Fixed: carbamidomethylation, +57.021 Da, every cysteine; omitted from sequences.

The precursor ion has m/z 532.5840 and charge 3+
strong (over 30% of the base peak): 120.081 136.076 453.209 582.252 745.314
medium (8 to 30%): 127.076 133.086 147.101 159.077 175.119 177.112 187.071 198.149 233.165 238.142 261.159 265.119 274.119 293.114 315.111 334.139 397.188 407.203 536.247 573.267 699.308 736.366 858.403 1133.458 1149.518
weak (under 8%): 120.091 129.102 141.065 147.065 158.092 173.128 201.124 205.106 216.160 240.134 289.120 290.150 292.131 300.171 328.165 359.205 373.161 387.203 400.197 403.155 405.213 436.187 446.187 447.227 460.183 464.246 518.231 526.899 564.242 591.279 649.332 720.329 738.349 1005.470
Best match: DAFLGSFLYEYS[Formyl]R
Est. probability: 90%
Calculated mass: 1594.7304 Da
Protein: Albumin (ALB, P02769)
Taxon: Bos taurus
Order not shown by the fragments: D1-A2, G5-S6
Fragment annotation:
- imm(F), 120.081
- imm(Y), 136.076
- y1-NH3, 158.092
- a2, 159.077
- y1, 175.119
- b2, 187.071
- int FL-CO, 233.165
- int FL, 261.159
- int YE-CO, 265.119
- int GSF-H2O, 274.119
- y2, 290.150
- int GSF, 292.131
- int YE, 293.114
- b3, 334.139
- y5^2, 373.161
- int FLGS, 405.213
- y3-NH3, 436.187
- b4, 447.227
- y3, 453.209
- y4-H2O, 564.242
- b6-H2O, 573.267
- y4, 582.252
- b6, 591.279
- b7-H2O, 720.329
- b7, 738.349
- y5, 745.314
- y6, 858.403
- y7, 1005.470
- y9, 1149.518

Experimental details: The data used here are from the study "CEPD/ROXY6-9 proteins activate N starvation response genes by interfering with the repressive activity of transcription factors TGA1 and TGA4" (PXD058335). Origin (species): Arabidopsis thaliana. Conditions of this sample: strain: Col-0; material: root; treatment: biotin 150 µM, 1 h; extract: streptavidin pull-down of biotinylated proteins. Proteolysis was carried out with trypsin. Spectrometer: Q Exactive HF. Note that fragments of known charge are reported as if singly charged.